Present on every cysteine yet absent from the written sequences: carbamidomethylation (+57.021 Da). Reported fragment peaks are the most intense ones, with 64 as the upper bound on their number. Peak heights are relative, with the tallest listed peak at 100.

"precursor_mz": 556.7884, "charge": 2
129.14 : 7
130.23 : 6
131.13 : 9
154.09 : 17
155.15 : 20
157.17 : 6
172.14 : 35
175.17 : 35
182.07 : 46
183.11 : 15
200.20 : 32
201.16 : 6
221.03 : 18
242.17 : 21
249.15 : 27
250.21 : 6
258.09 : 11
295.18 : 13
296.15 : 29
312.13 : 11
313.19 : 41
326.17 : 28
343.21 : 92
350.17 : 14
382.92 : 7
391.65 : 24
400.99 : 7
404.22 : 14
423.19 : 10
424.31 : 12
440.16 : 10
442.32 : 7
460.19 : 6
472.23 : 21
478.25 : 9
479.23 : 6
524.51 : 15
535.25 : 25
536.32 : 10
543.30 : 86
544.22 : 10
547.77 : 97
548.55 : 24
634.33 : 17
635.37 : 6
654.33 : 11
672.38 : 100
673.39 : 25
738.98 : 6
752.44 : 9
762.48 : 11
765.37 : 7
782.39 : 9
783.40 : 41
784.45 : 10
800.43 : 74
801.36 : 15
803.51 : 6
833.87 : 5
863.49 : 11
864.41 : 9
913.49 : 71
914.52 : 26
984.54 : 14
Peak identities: 672.38 -> y6; 547.77 -> p-H2O²⁺; 343.21 -> y3; 543.30 -> y5; 800.43 -> y7; 913.49 -> y8; 182.07 -> b2-H2O; 313.19 -> b3; 783.40 -> y7-NH3; 175.17 -> y1; 172.14 -> a2; 200.20 -> b2; 296.15 -> b3-NH3; 326.17 -> y3-NH3; 914.52 -> y8 13C; 673.39 -> y6 13C; 472.23 -> y4; 801.36 -> y7 13C; 984.54 -> y9; 295.18 -> b3-H2O; 424.31 -> b4-NH3; 654.33 -> y6-H2O; 423.19 -> b4-H2O; 544.22 -> y5 13C; 784.45 -> y7-NH3 13C; 752.44 -> b7-H2O; 782.39 -> y7-H2O; 400.99 -> y7²⁺; 157.17 -> y1-H2O
Leading candidate: QALQEAEPAR
Est. probability: 0.99
Precursor error: +0.1 ppm
Explained intensity: 70%
Neutral mass: 1111.562 Da
Residues whose order the peaks leave open: P8-A9

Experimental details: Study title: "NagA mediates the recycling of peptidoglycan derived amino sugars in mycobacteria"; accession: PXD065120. Sample organism: Mycolicibacterium smegmatis. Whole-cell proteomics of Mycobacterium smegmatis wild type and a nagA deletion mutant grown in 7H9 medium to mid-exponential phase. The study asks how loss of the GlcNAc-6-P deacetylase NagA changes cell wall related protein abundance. Conditions of this sample: material: whole cells; medium: Middlebrook 7H9; time: mid-exponential phase (OD600 0.8); genotype: nagA deletion mutant. Peptides were generated by digestion with trypsin. The spectra were recorded on Orbitrap Fusion. Low-resolution MS/MS; allow 0.5 m/z on fragment masses.